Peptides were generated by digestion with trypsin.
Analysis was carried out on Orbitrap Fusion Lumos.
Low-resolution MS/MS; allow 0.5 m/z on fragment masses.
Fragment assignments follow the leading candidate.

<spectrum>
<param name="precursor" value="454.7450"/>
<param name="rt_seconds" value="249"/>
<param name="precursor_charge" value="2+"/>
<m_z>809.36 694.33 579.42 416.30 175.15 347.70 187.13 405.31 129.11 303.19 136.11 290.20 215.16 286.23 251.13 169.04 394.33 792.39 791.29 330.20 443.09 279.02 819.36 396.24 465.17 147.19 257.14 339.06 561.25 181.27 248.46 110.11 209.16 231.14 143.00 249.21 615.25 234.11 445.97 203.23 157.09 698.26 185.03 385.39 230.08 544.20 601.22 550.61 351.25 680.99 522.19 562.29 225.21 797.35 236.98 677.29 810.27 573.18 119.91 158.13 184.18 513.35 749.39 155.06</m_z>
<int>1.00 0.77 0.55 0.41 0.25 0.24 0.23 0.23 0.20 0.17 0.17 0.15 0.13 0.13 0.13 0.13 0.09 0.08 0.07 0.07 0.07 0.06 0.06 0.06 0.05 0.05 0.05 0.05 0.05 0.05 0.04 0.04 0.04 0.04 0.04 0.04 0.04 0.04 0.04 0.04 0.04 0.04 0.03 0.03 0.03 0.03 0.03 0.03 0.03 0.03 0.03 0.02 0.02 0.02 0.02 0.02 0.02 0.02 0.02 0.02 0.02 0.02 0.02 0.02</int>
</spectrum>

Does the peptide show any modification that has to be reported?
No modification to report.

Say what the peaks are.
y1 (175.15); y2 (303.19); y3 (416.30); y4 (579.42); y4 2+ (290.20); y5 (694.33); y5 2+ (347.70); y6 (809.36); y6 2+ (405.31); b2 (215.16); b3 (330.20); y1-H2O (157.09); y2-NH3 (286.23); y6-NH3 (792.39); a2 (187.13); a4 (465.17); immonium Y (136.11); y6 isotope (810.27)

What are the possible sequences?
{"VDDYIKR": 0.99}

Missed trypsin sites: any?
1, after K6.

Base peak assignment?
m/z: 809.36 | Ion: y6 | Description: the last 6 residues (DDYIKR), charge 1+